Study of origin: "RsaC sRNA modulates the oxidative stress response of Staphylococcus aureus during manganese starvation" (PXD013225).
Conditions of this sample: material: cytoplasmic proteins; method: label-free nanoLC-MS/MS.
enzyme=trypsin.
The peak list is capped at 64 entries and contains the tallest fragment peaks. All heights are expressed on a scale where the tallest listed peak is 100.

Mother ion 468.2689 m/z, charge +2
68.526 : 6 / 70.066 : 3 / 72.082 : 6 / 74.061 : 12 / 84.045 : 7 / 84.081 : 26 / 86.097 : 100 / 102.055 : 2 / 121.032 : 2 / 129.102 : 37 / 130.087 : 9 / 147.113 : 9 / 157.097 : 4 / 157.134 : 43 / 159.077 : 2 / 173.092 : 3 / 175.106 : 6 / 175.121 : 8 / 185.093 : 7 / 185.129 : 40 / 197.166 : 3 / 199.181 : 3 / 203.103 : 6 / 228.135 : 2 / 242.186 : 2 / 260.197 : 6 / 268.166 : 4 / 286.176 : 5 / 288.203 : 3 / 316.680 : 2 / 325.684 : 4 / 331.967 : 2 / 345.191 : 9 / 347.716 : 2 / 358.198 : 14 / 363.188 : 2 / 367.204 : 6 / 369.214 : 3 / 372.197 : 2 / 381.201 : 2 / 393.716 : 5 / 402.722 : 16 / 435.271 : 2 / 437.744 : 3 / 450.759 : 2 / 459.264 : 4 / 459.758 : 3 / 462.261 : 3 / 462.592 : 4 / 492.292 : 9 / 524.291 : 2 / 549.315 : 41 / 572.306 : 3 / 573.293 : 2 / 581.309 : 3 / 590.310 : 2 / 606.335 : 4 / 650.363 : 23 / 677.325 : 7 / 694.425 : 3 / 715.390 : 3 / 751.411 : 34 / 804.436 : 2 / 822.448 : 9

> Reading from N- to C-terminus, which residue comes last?
Arginine, written R.

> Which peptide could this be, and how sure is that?
LATTGGFLR
Reliability: firm, 99%

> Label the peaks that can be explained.
74.06 = immonium T, 86.10 = immonium L/I, 157.13 = a2, 159.08 = TG internal, 173.09 = AT internal, 175.12 = y1, 185.09 = TT-18 internal, 185.13 = b2, 203.10 = TT internal, 268.17 = b3-18, 286.18 = b3, 288.20 = y2, 316.68 = y6-18^2, 325.68 = y6^2, 367.20 = y7-18^2, 369.21 = b4-18, 402.72 = y8-18^2, 435.27 = y3, 459.26 = prec-18^2, 459.76 = prec-17^2, 492.29 = y4, 549.32 = y5, 650.36 = y6, 751.41 = y7, 804.44 = y8-18, 822.45 = y8

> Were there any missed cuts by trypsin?
No missed cleavages.

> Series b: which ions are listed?
b2 and b3.

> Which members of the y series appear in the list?
y1, y2, y3, y4, y5, y6, y7 and y8.